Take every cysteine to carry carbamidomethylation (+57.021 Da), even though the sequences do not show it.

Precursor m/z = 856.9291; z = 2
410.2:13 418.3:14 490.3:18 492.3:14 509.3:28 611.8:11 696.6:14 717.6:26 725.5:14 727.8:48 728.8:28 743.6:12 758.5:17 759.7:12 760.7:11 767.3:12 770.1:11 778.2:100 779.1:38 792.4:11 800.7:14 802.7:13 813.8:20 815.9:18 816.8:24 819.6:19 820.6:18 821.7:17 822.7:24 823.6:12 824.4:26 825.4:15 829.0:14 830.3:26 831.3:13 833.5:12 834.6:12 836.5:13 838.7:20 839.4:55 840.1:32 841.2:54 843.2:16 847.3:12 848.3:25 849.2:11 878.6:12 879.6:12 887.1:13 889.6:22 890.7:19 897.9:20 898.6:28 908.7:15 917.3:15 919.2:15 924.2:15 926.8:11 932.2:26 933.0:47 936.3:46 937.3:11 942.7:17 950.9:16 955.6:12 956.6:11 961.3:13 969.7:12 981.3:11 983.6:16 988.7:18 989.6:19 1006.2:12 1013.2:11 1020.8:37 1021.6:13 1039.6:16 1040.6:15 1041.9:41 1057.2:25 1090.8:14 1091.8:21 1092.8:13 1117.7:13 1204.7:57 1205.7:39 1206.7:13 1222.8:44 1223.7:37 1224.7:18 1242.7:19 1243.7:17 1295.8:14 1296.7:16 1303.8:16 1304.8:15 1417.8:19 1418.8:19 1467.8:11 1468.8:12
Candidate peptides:
* SAHNVSEVMNLIGDVK: 0.99
Elemental formula: C72H121N21O25S; Theoretical neutral mass: 1711.8563 Da; Share of listed intensity explained: 26%; Bond coverage: 10 of 15; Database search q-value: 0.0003; Taxon: Chlamydomonas reinhardtii; Observed mass: 1711.844 Da; Order not fixed by the main ion series: S1-A2, N10-I12, G13-D14, V15-K16
Annotated peaks: 410.2 = b4, 418.3 = y4, 492.3 = b5-NH3, 509.3 = b5, 725.5 = b7, 758.5 = y7, 778.2 = y14++, 824.4 = b8, 825.4 = b8 isotope, 848.3 = precursor-H2O++, 889.6 = y8, 955.6 = b9, 988.7 = y9, 1117.7 = y10, 1204.7 = y11, 1205.7 = y11 isotope, 1295.8 = b12, 1303.8 = y12, 1304.8 = y12 isotope, 1417.8 = y13, 1418.8 = y13 isotope, 1467.8 = b14, 1468.8 = b14 isotope

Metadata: Species: Chlamydomonas reinhardtii. Sample conditions: run type: fraction series; strain: UTEX 2337 (cell wall-less); material: whole cells; extract: nuclear extract (CelLytic PN kit); method: size exclusion fractionation (BioSep-SEC-s4000), Orbitrap Fusion; fraction: 34. Digestion of the proteins employed trypsin. Fragment m/z values are accurate only to about 0.5.